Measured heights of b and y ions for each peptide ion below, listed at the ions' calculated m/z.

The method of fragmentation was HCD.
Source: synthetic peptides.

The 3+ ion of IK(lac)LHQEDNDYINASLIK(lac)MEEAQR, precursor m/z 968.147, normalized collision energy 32
[1939.976,1] "b16"
[1826.892,1] "b15"
[1737.884,1] "y14"
[1626.776,5] "b13"
[1574.821,1] "y13"
[1555.739,7] "b12"
[1461.737,16] "y12"
[1441.696,20] "b11"
[1347.694,12] "y11"
[1328.612,29] "b10"
[1300.631,5] "b21 2+"
[1276.657,29] "y10"
[1189.625,25] "y9"
[1165.548,30] "b9"
[1076.541,72] "y8"
[1050.521,5] "b8"
[970.492,1] "b16 2+"
[963.456,100] "y7"
[936.479,8] "b7"
[913.950,2] "b15 2+"
[869.446,2] "y14 2+"
[857.408,3] "b14 2+"
[821.452,7] "b6"
[813.892,38] "b13 2+"
[787.914,1] "y13 2+"
[778.373,19] "b12 2+"
[763.340,81] "y6"
[721.352,8] "b11 2+"
[692.409,9] "b5"
[664.810,28] "b10 2+"
[638.832,1] "y10 2+"
[632.300,43] "y5"
[595.316,3] "y9 2+"
[583.278,76] "b9 2+"
[564.350,6] "b4"
[538.774,11] "y8 2+"
[525.764,5] "b8 2+"
[503.257,40] "y4"
[482.232,15] "y7 2+"
[468.743,1] "b7 2+"
[427.292,10] "b3"
[411.229,2] "b6 2+"
[382.174,1] "y6 2+"
[374.215,37] "y3"
[314.207,27] "b2"
[303.178,17] "y2"
[252.132,1] "y4 2+"
[175.119,40] "y1"

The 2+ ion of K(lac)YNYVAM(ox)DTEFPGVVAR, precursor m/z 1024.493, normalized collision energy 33
[1570.757,7] "y14"
[1407.694,22] "y13"
[1308.625,65] "y12"
[1237.588,18] "y11"
[1090.553,38] "y10"
[975.526,43] "y9"
[874.478,17] "y8"
[745.436,46] "y7"
[740.361,8] "b5"
[641.293,48] "b4"
[598.367,77] "y6"
[501.314,6] "y5"
[478.230,100] "b3"
[444.293,7] "y4"
[364.187,52] "b2"
[345.224,20] "y3"
[246.156,13] "y2"
[175.119,34] "y1"

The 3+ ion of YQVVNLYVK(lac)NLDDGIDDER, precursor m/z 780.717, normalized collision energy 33
[1623.750,9] "y13"
[1460.686,21] "y12"
[1361.618,28] "y11"
[1161.502,57] "y10"
[1047.459,36] "y9"
[934.375,100] "y8"
[819.348,60] "y7"
[704.321,94] "y6"
[681.313,6] "y11 2+"
[647.346,9] "b10 2+"
[647.299,6] "y5"
[534.215,33] "y4"
[419.188,31] "y3"
[391.198,22] "b3"
[304.162,98] "y2"
[292.129,34] "b2"
[175.119,34] "y1"

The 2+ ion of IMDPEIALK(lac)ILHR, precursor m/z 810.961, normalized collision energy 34
[1376.790,18] "y11"
[1261.763,48] "y10"
[1196.660,44] "b10"
[1164.710,19] "y9"
[1035.667,42] "y8"
[922.583,100] "y7"
[851.546,31] "y6"
[738.462,27] "y5"
[631.385,38] "y10 2+"
[586.254,11] "b5"
[538.346,26] "y4"
[425.262,23] "y3"
[360.159,17] "b3"
[312.178,32] "y2"
[245.132,12] "b2"
[175.119,100] "y1"

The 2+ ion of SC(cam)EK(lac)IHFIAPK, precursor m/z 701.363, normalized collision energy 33
[1154.657,24] "y9"
[1025.614,14] "y8"
[825.498,21] "y7"
[712.414,39] "y6"
[577.832,5] "y9 2+"
[575.355,19] "y5"
[513.311,4] "y8 2+"
[428.287,11] "y4"
[356.711,2] "y6 2+"
[315.203,38] "y3"
[244.166,100] "y2"
[147.113,23] "y1"

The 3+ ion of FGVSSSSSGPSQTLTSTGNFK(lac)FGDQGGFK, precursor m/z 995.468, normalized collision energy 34
[1373.648,33] "y12"
[1055.516,56] "y9"
[855.400,100] "y8"
[708.331,91] "y7"
[651.310,30] "y6"
[536.283,22] "y5"
[408.224,25] "y4"
[391.198,22] "b4"
[147.113,56] "y1"

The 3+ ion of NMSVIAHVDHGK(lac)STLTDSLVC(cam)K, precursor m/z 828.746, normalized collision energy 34
[724.851,21] "b13 2+"
[432.191,17] "b4"
[333.123,37] "b3"
[246.091,100] "b2"
[147.113,40] "y1"

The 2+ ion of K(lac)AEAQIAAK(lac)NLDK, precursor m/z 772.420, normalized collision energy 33
[1343.717,24] "y12"
[1272.679,57] "y11"
[1143.637,52] "y10"
[1072.600,34] "y9"
[1055.573,20] "b9"
[944.541,61] "y8"
[855.457,5] "b8"
[831.457,100] "y7"
[784.420,3] "b7"
[760.420,47] "y6"
[713.383,6] "b6"
[689.383,30] "y5"
[672.362,6] "y12 2+"
[600.299,21] "b5"
[489.267,41] "y4"
[472.240,27] "b4"
[401.203,94] "b3"
[375.224,12] "y3"
[272.160,84] "b2"
[262.140,16] "y2"
[147.113,11] "y1"

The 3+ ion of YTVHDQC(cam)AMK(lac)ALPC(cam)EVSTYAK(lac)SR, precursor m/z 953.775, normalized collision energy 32
[1747.760,3] "b14"
[1112.558,28] "y9"
[983.516,22] "y8"
[942.963,14] "y15 2+"
[884.447,90] "y7"
[797.415,9] "y6"
[744.331,17] "b6"
[696.367,35] "y5"
[533.304,33] "y4"
[501.246,24] "b4"
[492.261,1] "y8 2+"
[462.267,26] "y3"
[364.187,2] "b3"
[267.156,2] "y4 2+"
[265.118,1] "b2"
[262.151,22] "y2"
[175.119,100] "y1"

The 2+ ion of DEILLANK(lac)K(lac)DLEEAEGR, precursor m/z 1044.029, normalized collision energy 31
[1729.897,1] "y14"
[1616.813,11] "y13"
[1526.795,1] "b12"
[1503.729,58] "y12"
[1432.691,32] "y11"
[1397.752,1] "b11"
[1318.649,20] "y10"
[1284.668,1] "b10"
[1169.641,4] "b9"
[1118.532,41] "y9"
[986.515,1] "y16 2+"
[969.525,8] "b8"
[928.462,2] "b15 2+"
[918.416,32] "y8"
[828.422,1] "b13 2+"
[808.910,5] "y13 2+"
[803.389,11] "y7"
[769.409,3] "b7"
[716.849,4] "y11 2+"
[690.305,22] "y6"
[659.828,1] "y10 2+"
[655.366,3] "b6"
[585.324,1] "b9 2+"
[584.329,13] "b5"
[561.263,20] "y5"
[471.245,55] "b4"
[432.220,22] "y4"
[361.183,13] "y3"
[358.161,100] "b3"
[245.077,51] "b2"
[232.140,27] "y2"
[175.119,23] "y1"

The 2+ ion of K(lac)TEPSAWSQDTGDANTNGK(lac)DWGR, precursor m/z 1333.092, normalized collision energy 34
[1793.769,32] "y16"
[1578.678,22] "y14"
[1463.651,29] "y13"
[1362.603,19] "y12"
[1305.582,17] "y11"
[1190.555,48] "y10"
[1119.518,19] "y9"
[1005.475,19] "y8"
[904.427,24] "y7"
[790.384,13] "y6"
[533.247,14] "y4"
[431.214,22] "b3"
[418.220,100] "y3"
[302.171,27] "b2"
[232.140,27] "y2"
[175.119,21] "y1"